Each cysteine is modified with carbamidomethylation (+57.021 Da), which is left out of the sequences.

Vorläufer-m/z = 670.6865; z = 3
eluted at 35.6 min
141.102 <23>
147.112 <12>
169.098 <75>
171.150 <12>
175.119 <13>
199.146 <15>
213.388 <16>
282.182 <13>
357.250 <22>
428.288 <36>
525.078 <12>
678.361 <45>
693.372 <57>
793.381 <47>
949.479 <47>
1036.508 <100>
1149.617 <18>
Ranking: {"YRGTSKPALSGVDFEVQR": 0.90}
Error: +2.3 ppm
Matched intensity: 74%
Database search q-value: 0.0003
Protein match: Cell division ATP-binding protein FtsE (ftsE, A0A4Y4B7T2)
Precursor neutral mass: 2009.038 Da
Order not shown by the fragments: Y1-K6, P7-L9, G11-V12, F14-Q17
Interpreted peaks: 1036.508 is y9, 169.098 is int. PA, 693.372 is b6, 793.381 is y6, 949.479 is y8, 678.361 is y5, 141.102 is int. PA-CO, 175.119 is y1, 282.182 is int. PAL

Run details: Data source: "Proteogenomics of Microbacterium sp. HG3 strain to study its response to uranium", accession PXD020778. Sample organism: Microbacterium sp. The sample: strain: HG3. For digestion, trypsin was used. MS used: Q Exactive HF.